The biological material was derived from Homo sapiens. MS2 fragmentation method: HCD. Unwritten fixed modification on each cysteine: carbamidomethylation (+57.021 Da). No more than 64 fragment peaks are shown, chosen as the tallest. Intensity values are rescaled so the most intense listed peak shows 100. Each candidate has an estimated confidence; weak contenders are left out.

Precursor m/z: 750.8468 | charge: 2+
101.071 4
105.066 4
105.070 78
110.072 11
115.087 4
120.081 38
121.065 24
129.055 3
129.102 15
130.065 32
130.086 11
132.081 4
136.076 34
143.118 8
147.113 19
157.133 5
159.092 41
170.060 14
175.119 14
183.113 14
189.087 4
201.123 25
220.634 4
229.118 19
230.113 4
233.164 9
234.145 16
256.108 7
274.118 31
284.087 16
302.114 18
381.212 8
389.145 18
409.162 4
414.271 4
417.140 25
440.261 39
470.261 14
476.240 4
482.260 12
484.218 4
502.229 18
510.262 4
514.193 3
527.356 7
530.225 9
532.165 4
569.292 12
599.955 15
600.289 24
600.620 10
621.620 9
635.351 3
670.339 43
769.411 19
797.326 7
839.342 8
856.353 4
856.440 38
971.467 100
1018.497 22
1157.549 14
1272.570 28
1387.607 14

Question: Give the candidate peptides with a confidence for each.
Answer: LDN[+0.9840]WDSVTSTFSK
Chance of being right: 99%
Next best: -

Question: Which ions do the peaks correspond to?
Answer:
imm F: 120.08
y1-H2O: 129.10
y1-NH3: 130.09
y1: 147.11
imm W: 159.09
int TS: 189.09
a2: 201.12
b2: 229.12
y2: 234.15
int N[+0.9840]W-CO: 274.12
int N[+0.9840]W: 302.11
y3: 381.21
int WDS: 389.15
int DN[+0.9840]W: 417.14
y4: 482.26
a4: 502.23
b4: 530.23
int DN[+0.9840]WD: 532.17
y5: 569.29
y6: 670.34
y7: 769.41
y8: 856.44
y9: 971.47
y10: 1157.55
y11: 1272.57
y12: 1387.61